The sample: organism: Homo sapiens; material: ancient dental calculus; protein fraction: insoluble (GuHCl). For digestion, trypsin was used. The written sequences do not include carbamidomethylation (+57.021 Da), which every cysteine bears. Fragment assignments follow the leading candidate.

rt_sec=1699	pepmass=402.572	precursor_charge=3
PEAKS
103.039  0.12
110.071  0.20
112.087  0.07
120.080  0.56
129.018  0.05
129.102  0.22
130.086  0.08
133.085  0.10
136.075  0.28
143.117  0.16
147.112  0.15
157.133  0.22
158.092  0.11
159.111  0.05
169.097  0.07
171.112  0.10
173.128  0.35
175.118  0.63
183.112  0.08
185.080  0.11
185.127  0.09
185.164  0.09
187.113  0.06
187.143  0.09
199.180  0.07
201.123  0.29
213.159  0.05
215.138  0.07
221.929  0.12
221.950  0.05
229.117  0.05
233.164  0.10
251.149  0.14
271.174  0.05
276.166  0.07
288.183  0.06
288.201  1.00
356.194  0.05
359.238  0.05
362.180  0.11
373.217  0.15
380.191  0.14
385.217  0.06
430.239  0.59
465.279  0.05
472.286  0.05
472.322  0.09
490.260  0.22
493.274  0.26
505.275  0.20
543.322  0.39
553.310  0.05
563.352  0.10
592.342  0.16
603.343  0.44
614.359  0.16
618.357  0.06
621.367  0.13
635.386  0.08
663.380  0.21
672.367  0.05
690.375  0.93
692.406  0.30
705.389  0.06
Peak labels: 175.118 y1 | 430.239 y4 | 543.322 y5 | 493.274 b4 | 663.380 b6 | 110.071 imm(H) | 614.359 y6 | 592.342 b5 | 373.217 y3 | 380.191 b3 | 251.149 b2 | 158.092 y1-NH3 | 362.180 b3-H2O | 635.386 a6 | 112.087 imm(R-NH3) | 276.166 y2 | 187.113 y3++ | 356.194 y3-NH3 | 465.279 a4
Top hit: HLELVALGPTR
How sure: 99%
PTMs: none; Calculated mass: 1204.6928 Da; Share of listed intensity explained: 32%; Bond coverage: 9 of 10